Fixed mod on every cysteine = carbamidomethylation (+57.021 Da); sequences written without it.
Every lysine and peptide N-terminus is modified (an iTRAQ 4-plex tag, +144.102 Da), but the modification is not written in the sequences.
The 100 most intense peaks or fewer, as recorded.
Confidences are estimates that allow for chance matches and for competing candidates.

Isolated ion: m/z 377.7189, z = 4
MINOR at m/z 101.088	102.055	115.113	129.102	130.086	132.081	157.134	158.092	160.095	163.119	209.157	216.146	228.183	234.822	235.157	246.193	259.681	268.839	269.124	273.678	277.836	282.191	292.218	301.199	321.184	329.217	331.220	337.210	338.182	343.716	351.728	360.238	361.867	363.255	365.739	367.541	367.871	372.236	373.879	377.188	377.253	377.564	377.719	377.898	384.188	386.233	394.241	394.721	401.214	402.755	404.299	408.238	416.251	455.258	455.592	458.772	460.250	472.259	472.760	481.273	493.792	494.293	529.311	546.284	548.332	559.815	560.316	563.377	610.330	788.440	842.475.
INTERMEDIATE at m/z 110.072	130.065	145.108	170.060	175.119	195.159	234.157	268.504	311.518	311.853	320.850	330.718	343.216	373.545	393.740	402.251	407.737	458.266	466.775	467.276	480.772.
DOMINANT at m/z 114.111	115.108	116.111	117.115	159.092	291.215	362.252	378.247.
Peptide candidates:
1) KEREEWAK (0.99)
Mods: only the fixed ones; Formula: C59[13C]9H110N17[15N]3O18; Intensity explained: 53%; Taxon: Mus musculus; Observed mass: 1506.846 Da
Peak assignments:
mz,ion
102.055,imm E
114.111,reporter ion
115.108,reporter ion
115.113,reporter ion
116.111,reporter ion
117.115,reporter ion
145.108,tag ion
159.092,imm W
160.095,imm W+i
209.157,b1^2
234.822,b3^3
235.157,b3^3+i
273.678,b2^2
277.836,b4^3
291.215,y1
292.218,y1+i
320.850,b5^3
321.184,b5^3+i
343.216,b3-NH3^2
343.716,b3-NH3^2+i
351.728,b3^2
362.252,y2
363.255,y2+i
377.719,prec^4
407.737,b4-NH3^2
408.238,b4-NH3^2+i
416.251,b4^2
472.259,b5-NH3^2
472.760,b5-NH3^2+i
480.772,b5^2
481.273,b5^2+i
546.284,y7^2
548.332,y3

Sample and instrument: Species sampled: Mus musculus. Conditions of this sample: material: sperm; itraq mix: Cmtm4 knockout and wild type. Digestion: trypsin. Instrument: Q Exactive.